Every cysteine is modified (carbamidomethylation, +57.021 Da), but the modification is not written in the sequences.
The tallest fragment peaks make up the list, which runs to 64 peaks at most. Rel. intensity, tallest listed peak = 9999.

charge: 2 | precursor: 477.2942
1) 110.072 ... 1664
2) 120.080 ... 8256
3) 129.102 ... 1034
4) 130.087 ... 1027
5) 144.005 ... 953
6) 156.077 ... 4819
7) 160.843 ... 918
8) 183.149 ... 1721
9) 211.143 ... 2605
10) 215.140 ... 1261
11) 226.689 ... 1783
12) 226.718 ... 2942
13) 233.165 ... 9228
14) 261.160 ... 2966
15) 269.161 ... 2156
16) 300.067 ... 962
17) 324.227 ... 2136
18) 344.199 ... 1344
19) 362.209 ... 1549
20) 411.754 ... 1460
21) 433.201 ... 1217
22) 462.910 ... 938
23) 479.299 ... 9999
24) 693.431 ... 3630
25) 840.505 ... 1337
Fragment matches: {"y1 +H": 156.08, "y2 +L": 269.16, "y4 +PL": 479.30, "y6 +TL": 693.43, "y7 +F": 840.51, "b2 +LF": 261.16, "b3 +T": 362.21, "b3-H2O": 344.20, "a2": 233.17, "int LP-CO": 183.15, "int LP": 211.14, "int TL": 215.14, "int LPL": 324.23, "imm(H)": 110.07, "imm(F)": 120.08}
Suggested sequence: LFTLPLLH (secure)
Modifications: none; Explained intensity: 81%; Protein match: Leucine-rich repeat-containing protein 47 (LRRC47, Q8N1G4); Species: Homo sapiens; Neutral mass: 952.574 Da; Peptide ends: one end was not made by the enzyme

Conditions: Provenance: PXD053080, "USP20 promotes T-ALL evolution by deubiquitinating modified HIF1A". This one is from Homo sapiens. The sample: material: cell lysate immunoprecipitate; genotype: USP20-Flag overexpression; treatment: anti-Flag (USP20-Flag) pull-down. The protease here was trypsin. Mass spectrometer: Orbitrap Exploris 480. Charge deconvolution was applied to those fragments whose charge was readable.